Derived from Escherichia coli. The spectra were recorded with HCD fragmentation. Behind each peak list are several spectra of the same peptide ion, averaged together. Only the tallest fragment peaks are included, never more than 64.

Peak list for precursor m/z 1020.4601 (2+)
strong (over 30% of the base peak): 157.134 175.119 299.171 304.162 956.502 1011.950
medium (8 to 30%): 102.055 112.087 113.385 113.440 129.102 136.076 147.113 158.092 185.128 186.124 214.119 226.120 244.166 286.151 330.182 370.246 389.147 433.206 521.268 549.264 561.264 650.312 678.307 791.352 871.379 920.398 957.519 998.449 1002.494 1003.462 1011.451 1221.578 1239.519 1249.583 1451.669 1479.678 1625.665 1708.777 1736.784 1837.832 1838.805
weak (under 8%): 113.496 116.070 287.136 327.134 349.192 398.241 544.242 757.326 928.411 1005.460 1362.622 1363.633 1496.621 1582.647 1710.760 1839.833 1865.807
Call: ALNVEEQSVQETEQEER, carrying a sodium ion in place of a proton (+21.982 Da) at an undetermined site (confidence 99%)
Taxon: Escherichia coli
Assigned peaks: 175.119 [y1+], 304.162 [y2+], 299.171 [b3+], 1011.950 [precursor-NH3++], 157.134 [a2+], 185.128 [b2+], 1011.451 [precursor-H2O++], 561.264 [y4+], 549.264 [b5+], 650.312 [a6+], 1708.777 [a15+], 186.124 [int(NV-CO)], 791.352 [y6+], 678.307 [b6+], 1479.678 [b13+], 1837.832 [a16+], 1221.578 [a11+], 1736.784 [b15+], 112.087 [imm. R-NH3], 1249.583 [b11+], 920.398 [y7+], 158.092 [y1-NH3+], 1451.669 [a13+], 433.206 [y3+], 214.119 [int(NV)], 1838.805 [a16+ M+1], 286.151 [y2-H2O+], 370.246 [a4+], 102.055 [imm. E], 521.268 [a5+], 1625.665 [y13-NH3+], 871.379 [y14++], 1363.633 [y11+ M+1], 287.136 [y2-NH3+], 544.242 [y4-NH3+], 398.241 [b4+], 1865.807 [b16+], 928.411 [y15++], 1362.622 [y11+], 1839.833 [a16+ M+2]